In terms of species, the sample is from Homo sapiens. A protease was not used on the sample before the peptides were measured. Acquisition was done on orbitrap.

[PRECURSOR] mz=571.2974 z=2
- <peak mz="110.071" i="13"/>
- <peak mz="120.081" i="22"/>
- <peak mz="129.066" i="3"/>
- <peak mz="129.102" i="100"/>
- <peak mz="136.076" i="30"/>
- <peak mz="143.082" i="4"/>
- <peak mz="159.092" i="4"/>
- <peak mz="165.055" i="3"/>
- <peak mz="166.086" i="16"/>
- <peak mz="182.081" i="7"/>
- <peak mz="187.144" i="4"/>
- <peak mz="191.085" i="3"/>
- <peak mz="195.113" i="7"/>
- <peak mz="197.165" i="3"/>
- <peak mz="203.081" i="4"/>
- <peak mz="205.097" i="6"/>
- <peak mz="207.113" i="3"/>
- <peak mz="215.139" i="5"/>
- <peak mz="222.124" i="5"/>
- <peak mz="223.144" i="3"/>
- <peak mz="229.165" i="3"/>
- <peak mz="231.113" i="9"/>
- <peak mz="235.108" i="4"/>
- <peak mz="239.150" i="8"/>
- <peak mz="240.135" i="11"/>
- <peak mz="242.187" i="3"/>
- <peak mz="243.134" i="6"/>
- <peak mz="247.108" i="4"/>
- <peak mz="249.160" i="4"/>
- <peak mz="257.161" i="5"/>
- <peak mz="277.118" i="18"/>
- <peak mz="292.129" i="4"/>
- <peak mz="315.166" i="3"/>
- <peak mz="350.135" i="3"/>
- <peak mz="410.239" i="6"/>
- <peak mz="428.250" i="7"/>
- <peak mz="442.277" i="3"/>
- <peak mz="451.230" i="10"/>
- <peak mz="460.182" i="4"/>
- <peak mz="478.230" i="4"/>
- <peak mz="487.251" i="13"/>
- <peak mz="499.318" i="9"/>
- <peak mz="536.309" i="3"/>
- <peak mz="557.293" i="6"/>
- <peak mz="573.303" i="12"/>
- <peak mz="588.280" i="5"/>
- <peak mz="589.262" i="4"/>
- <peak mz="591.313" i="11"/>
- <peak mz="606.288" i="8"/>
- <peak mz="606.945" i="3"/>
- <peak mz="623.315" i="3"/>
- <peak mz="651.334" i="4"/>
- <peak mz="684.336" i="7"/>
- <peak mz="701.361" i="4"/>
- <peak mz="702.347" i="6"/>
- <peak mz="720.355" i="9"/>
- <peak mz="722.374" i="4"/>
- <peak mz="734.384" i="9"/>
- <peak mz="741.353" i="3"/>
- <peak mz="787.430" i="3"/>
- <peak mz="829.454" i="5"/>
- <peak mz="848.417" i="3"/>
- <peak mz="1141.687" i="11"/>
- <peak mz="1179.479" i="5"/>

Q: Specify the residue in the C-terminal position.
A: Phenylalanine (F)

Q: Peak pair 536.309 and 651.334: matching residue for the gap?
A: Difference 115.025, in line with aspartate (D) (residue mass 115.027).

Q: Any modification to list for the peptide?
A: No, none.

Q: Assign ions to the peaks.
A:
y1 +F: 166.086
y4 +KLE: 536.309
y5 +D: 651.334
y6 +A: 722.374
b2 +KQ: 257.161
b5 +YAD: 606.288
b6 +K: 734.384
y2-18: 277.118
b2-18: 239.150
b2-17: 240.135
b5-18: 588.280
b5-17: 589.262
b7-18: 829.454
a2: 229.165
int(ADK): 315.166
int(YAD): 350.135
int(ADKL): 428.250
int(YADK): 478.230
immonium F: 120.081
immonium Y: 136.076

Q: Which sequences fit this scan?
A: KQYADKLEF (very strong, 99%)

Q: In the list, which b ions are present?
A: b2, b5 and b6.

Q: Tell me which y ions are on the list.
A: y1, y4, y5 and y6.

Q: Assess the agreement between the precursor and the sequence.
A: With a calculated m/z of 571.2980, the error comes to -1.1 ppm.

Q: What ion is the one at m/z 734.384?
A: The annotation at m/z 734.384 is b6, which stands for the first 6 residues (KQYADK), charge 1+.